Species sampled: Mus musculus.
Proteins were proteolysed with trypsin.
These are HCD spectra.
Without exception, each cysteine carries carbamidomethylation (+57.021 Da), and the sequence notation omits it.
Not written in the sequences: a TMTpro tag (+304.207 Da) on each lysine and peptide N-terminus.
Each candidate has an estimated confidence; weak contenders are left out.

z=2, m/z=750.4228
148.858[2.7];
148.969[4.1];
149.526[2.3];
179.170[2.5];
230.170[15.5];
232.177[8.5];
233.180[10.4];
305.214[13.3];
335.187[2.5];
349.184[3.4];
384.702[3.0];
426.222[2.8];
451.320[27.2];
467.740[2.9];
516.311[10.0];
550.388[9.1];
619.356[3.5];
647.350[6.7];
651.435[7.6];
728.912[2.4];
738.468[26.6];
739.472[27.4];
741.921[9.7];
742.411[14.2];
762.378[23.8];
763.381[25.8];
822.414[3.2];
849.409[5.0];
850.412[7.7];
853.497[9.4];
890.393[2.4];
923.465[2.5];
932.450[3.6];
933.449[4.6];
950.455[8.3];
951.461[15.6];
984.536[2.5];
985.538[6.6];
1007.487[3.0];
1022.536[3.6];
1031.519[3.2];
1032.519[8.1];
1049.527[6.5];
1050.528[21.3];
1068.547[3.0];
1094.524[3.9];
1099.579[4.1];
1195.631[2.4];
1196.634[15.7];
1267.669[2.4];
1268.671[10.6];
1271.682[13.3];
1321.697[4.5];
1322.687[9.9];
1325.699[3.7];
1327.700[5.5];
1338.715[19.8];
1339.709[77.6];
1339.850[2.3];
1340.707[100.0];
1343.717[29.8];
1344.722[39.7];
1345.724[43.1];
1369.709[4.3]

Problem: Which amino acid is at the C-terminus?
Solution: Lysine, symbol K.

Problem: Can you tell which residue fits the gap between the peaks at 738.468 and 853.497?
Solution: Measured gap 115.029 versus residue mass 115.027: a match to aspartate (D).

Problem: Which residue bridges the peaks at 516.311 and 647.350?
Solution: Taking the difference yields 131.039, in agreement with methionine (M), residue mass 131.040.

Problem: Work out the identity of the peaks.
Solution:
305.214 → whole tag
451.320 → y1
516.311 → b2
550.388 → y2
619.356 → a3
647.350 → b3
651.435 → y3
738.468 → y4
762.378 → b4
849.409 → b5
853.497 → y5
932.450 → b6-H2O
950.455 → b6
984.536 → y6
1031.519 → b7-H2O
1049.527 → b7

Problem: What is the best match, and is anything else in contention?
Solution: PNMDSTVK - firm, 99%

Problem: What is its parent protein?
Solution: Elongator complex protein 1 (Elp1, Q7TT37), residues 455 to 462.

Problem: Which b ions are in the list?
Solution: b2, b3, b4, b5, b6 and b7.